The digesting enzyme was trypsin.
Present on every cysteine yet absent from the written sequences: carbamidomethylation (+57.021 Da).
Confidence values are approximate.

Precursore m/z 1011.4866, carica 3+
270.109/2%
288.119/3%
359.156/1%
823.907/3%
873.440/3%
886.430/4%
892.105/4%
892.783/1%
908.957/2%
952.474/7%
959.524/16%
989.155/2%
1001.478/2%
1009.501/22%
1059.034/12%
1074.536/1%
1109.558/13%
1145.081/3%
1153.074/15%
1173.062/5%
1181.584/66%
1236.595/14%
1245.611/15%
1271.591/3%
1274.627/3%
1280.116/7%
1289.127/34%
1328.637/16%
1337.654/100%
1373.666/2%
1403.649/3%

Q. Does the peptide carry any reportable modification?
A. No modifications to list.

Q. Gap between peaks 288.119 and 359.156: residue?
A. A residue mass of 71.037, that of alanine (A), matches the observed gap of 71.037.

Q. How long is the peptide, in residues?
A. 30 residues in total.

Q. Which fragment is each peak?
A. y9 at 959.524, y12 at 1274.627, y15++ at 823.907, y16++ at 873.440, y17++ at 908.957, y18++ at 952.474, y19++ at 1009.501, y20++ at 1059.034, y21++ at 1109.558, y22++ at 1153.074, y23++ at 1181.584, y24++ at 1245.611, y25++ at 1289.127, y26++ at 1337.654, b3 at 288.119, b4 at 359.156, y23-NH3++ at 1173.062, y24-H2O++ at 1236.595, y25-H2O++ at 1280.116, y26-H2O++ at 1328.637, b3-H2O at 270.109

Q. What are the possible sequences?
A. ATDAPSQGSTVNSAVSREEADQNSLVATAR
Reliability: high